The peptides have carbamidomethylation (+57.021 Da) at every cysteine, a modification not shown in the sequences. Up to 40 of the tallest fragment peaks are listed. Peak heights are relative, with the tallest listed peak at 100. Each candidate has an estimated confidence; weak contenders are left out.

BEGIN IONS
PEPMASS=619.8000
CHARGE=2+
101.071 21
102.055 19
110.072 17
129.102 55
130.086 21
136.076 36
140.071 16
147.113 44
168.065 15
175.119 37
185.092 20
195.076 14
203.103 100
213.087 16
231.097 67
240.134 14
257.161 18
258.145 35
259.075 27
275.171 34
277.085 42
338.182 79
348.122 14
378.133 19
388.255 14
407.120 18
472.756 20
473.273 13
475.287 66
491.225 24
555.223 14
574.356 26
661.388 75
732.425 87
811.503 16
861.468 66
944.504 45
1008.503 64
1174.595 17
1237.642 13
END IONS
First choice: TEM[Oxidation]EASVSLQK
Certainty: confident
Calculated monoisotopic mass: 1237.5860 Da | Neutral mass: 1237.585 Da | Residues the ladder does not order: T1-E2
Peaks accounted for:
immonium Q	101.071
immonium E	102.055
y1-H2O	129.102
y1-NH3	130.086
y1	147.113
a2	203.103
b2-H2O	213.087
b2	231.097
y2-H2O	257.161
y2-NH3	258.145
int. EM[Oxidation]-H2O	259.075
y2	275.171
int. EM[Oxidation]	277.085
int. M[Oxidation]EA	348.122
b3	378.133
y3	388.255
y4	475.287
y5	574.356
y6	661.388
y7	732.425
y8	861.468
y9-CH4SO	944.504
y9	1008.503

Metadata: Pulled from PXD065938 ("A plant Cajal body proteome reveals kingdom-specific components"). The analysed material came from Nicotiana benthamiana. Sample details: material: leaf; extract: streptavidin-enriched biotinylated proteins; treatment: biotin labelling; method: Q Exactive HF, top7; pooled peak list. The protease here was trypsin. Charge deconvolution was applied to those fragments whose charge was readable.